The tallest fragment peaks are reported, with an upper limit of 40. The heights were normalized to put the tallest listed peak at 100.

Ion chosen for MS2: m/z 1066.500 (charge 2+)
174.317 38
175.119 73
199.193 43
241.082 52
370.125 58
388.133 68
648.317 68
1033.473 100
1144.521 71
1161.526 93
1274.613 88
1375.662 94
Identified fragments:
| m/z | ion |
|---|---|
| 175.119 | y1 +R |
| 648.317 | y5 |
| 1033.473 | y8 +QEQ |
| 1161.526 | y9 +Q |
| 1274.613 | y10 +L |
| 1375.662 | y11 +T |
| 388.133 | b3 +EEE |
| 241.082 | b2-H2O |
| 370.125 | b3-H2O |
ID: EEELQQTLQQEQNMLDR
Conf.: 90%
Not ruled out: nothing close
Modifications: none
Theoretical neutral mass: 2130.9852 Da
Protein: Plectin (Plec, Q9QXS1)
Organism: Mus musculus
Measured neutral mass: 2130.985 Da

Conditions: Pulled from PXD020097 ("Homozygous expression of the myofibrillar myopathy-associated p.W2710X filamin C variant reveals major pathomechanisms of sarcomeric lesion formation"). Sample species: Mus musculus. Sample details: material: soleus muscle fiber sarcoplasm, laser-microdissected; extract: tryptic digest. Digestion enzyme: trypsin. Spectra were acquired on Q Exactive.